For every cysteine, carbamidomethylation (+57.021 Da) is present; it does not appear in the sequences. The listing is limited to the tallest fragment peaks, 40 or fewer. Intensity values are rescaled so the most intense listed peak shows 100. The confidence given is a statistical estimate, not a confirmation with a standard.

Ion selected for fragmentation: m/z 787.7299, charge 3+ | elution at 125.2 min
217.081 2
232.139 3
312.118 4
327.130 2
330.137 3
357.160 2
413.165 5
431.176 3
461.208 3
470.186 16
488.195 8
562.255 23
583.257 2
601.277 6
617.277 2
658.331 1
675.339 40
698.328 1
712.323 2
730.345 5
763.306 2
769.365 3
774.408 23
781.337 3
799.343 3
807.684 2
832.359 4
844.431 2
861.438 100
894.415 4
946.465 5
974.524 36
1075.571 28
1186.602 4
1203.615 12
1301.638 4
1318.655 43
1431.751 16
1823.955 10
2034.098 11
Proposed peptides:
#1 (ac)-ATDTGLESLIDQTISVITNDGR (very high, 99%)
Modifications: acetylation on the N-terminus; Elemental formula: C98H165N27O40; Theoretical neutral mass: 2360.1707 Da; Explained intensity: 83%; Protein: U6 snRNA-associated Sm-like protein LSm8 (LOC112282175, A9T2B0); Protein's organism: Physcomitrium patens; Neutral mass: 2360.168 Da
Peaks accounted for:
* 232.14 = y2
* 461.21 = y4
* 562.26 = y5
* 675.34 = y6
* 774.41 = y7
* 861.44 = y8
* 974.52 = y9
* 1075.57 = y10
* 1318.66 = y12
* 1431.75 = y13
* 431.18 = b4
* 488.20 = b5
* 601.28 = b6
* 330.14 = y3-NH3
* 1186.60 = y11-NH3
* 1301.64 = y12-NH3
* 312.12 = b3-H2O
* 413.17 = b4-H2O
* 470.19 = b5-H2O
* 799.34 = b8-H2O
* 217.08 = internal TD

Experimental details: The biological source of the sample is Physcomitrium patens. The peptides come from proteins digested with trypsin. Mass spectrometer: LTQ Orbitrap Velos.